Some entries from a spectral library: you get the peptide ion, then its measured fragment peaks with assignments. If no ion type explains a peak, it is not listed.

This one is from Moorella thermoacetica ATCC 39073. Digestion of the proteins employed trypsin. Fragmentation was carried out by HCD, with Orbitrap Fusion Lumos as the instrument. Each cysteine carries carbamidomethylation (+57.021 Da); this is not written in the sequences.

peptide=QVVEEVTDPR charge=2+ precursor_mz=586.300
158.093	1	y1-NH3+
175.119	15	y1+
183.113	10	int VT-H2O
200.140	16	a2+
201.124	3	int VT
210.123	5	b2-H2O+
211.108	1	b2-NH3+
228.135	12	b2+
254.160	2	y2-H2O+
255.145	4	y2-NH3+
259.093	3	int EE
272.172	100	y2+
299.208	2	a3+
309.193	3	b3-H2O+
310.175	4	b3-NH3+
327.203	7	b3+
358.161	4	int VEE
414.198	2	y7-H2O++
438.235	2	b4-H2O+
439.214	2	b4-NH3+
488.246	2	y4+
567.278	4	b5-H2O+
568.266	2	b5-NH3+
666.347	2	b6-H2O+
716.357	6	y6+
827.390	20	y7-H2O+
845.401	8	y7+
882.418	8	b8-H2O+
926.458	10	y8-H2O+
944.468	10	y8+
Estimated confidence: 99%

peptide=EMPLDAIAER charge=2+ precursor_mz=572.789
158.092	6	y1-NH3+
175.119	32	y1+
233.096	30	a2+
261.090	6	b2+
286.153	7	y2-H2O+
326.172	24	int PLD
375.197	18	y3+
397.210	12	int PLDA
442.746	85	y8++
488.284	16	y4+
559.320	39	y5+
674.348	100	y6+
787.433	48	y7+
884.485	95	y8+
Estimated confidence: 99%